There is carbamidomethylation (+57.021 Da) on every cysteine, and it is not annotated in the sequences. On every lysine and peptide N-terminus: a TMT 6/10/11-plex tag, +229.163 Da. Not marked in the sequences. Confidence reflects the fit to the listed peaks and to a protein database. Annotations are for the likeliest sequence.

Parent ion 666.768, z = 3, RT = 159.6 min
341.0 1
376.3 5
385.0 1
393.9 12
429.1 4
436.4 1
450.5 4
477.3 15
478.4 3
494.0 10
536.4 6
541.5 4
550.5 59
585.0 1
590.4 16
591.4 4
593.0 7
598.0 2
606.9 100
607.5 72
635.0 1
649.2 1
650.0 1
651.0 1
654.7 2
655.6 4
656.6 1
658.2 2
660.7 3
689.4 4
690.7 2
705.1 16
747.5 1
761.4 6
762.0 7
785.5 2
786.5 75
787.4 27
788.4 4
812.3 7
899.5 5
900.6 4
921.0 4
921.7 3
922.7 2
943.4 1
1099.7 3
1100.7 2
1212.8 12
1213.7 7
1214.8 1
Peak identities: {"376.3": "y1 +K", "477.3": "y2 +T", "590.4": "y3 +L", "689.4": "y4 +V", "786.5": "y5 +P", "393.9": "y5^2", "494.0": "b6^2", "1212.8": "b8 +LL", "606.9": "b8^2", "655.6": "b9^2 +P", "705.1": "b10^2 +V", "761.4": "b11^2 +L", "812.3": "b12^2 +T", "550.5": "y8^2 or b7^2", "478.4": "y2 iso1", "591.4": "y3 iso1", "787.4": "y5 iso1", "1213.7": "b8 iso1"}
Likeliest peptide: KSPGASLLPVLTK [98%]
Mods: only the fixed ones | Formula: C84[13C]12H167N18[15N]3O23 | Explained intensity: 71% | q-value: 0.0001 | Neutral mass: 1997.282 Da | Order not fixed by the main ion series: K1-S6

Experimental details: The sample material stems from Rattus norvegicus. The sample was digested using trypsin. The spectra come from Orbitrap Fusion Lumos, and fragmentation was by CID. MS2 resolution: low (0.5 m/z tolerance).